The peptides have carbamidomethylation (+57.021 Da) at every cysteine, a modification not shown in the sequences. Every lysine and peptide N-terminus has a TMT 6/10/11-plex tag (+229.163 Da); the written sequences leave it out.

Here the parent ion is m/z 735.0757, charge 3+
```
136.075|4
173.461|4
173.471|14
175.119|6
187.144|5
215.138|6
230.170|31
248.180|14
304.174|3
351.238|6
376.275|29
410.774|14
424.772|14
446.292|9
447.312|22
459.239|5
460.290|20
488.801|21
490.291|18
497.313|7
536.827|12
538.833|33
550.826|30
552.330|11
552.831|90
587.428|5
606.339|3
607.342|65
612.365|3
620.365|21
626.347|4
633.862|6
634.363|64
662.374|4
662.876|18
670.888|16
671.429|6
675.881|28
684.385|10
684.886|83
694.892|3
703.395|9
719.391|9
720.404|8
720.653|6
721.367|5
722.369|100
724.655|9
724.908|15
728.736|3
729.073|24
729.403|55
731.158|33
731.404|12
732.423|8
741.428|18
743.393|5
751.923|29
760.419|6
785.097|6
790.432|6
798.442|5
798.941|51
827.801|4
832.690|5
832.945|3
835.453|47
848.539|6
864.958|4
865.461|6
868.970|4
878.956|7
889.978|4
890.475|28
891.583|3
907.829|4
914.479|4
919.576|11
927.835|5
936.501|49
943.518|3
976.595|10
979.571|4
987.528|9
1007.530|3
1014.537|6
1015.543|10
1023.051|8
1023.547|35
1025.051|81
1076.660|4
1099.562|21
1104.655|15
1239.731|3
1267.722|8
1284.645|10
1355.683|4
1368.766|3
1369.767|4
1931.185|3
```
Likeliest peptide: KNFAGQYTIDCAK (0.99)
Modifications: only the fixed ones; Monoisotopic mass: 2202.2076 Da; Precursor error: -1.0 ppm; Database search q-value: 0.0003; Source protein: Aspartic-type endopeptidase-like protein (CTHT_0016370, G0S288)
What each peak is:
376.275 → y1
447.312 → y2
607.342 → y3
304.174 → y3++
722.369 → y4
835.453 → y5
936.501 → y6
1099.562 → y7
1284.645 → y9
1355.683 → y10
587.428 → b1
351.238 → b2++
848.539 → b3
424.772 → b3++
919.576 → b4
460.290 → b4++
976.595 → b5
488.801 → b5++
1104.655 → b6
552.831 → b6++
1267.722 → b7
634.363 → b7++
1368.766 → b8
684.886 → b8++
741.428 → b9++
798.941 → b10++
878.956 → b11++
914.479 → b12++
675.881 → b8-H2O++
732.423 → b9-H2O++
790.432 → b10-NH3++
891.583 → a4
1076.660 → a6
1239.731 → a7
729.073 → prec-H2O+++
729.403 → prec-NH3+++
187.144 → int. TI-CO
215.138 → int. TI
136.075 → imm Y
230.170 → intact tag
1369.767 → b8 isotope

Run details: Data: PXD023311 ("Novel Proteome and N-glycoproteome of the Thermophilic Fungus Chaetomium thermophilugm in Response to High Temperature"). The material is from Thermochaetoides thermophila. Conditions of this sample: strain: CGMCC 3.17990; material: mycelium; medium: CCM medium; time: 3 days growth; temperature: 30, 50 and 55 °C mixed in one TMT set; fraction: 18. Proteins were subjected to digestion with trypsin. For these measurements the instrument was Q Exactive Plus and fragmentation was done by HCD.